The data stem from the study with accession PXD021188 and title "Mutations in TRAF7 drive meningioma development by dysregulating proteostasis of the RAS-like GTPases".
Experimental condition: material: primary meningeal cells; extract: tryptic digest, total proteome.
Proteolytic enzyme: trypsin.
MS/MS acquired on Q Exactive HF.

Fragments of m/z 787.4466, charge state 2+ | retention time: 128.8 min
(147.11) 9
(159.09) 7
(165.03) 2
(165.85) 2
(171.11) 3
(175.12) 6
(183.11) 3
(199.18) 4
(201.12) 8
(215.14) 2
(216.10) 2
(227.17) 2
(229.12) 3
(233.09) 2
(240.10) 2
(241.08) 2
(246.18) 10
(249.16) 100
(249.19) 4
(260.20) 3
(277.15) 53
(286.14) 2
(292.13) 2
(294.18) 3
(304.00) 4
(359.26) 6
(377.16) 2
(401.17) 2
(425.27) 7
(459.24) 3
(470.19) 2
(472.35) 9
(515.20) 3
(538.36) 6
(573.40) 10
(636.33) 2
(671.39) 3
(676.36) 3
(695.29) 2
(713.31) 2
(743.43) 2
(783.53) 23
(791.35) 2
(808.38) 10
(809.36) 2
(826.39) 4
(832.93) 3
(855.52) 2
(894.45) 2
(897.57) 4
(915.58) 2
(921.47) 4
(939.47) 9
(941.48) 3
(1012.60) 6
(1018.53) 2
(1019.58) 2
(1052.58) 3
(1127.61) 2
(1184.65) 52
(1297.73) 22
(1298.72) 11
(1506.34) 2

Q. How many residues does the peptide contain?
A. It contains 14 residues.

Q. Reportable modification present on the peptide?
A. No modifications to list.

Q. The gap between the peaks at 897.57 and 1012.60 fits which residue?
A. Observed 115.03, residue mass 115.03, matched to aspartate (D).

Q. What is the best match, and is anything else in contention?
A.
- IYIGDDNPLTLIVK 0.99

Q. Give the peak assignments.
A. [(147.11, "y(1)"), (246.18, "y(2)"), (359.26, "y(3)"), (472.35, "y(4)"), (573.40, "y(5)"), (783.53, "y(7)"), (897.57, "y(8)"), (1012.60, "y(9)"), (1184.65, "y(11)"), (1297.73, "y(12)"), (277.15, "b(2)"), (791.35, "b(7)"), (249.16, "a(2)"), (171.11, "int(IG)"), (199.18, "int(LI-CO)"), (215.14, "int(LT)"), (227.17, "int(LI)"), (286.14, "int(IGD)"), (401.17, "int(IGDD)"), (425.27, "int(PLTL)"), (538.36, "int(PLTLI)")]

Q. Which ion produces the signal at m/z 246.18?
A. Identity of m/z 246.18: y(2) - the last 2 residues (VK), charge 1+.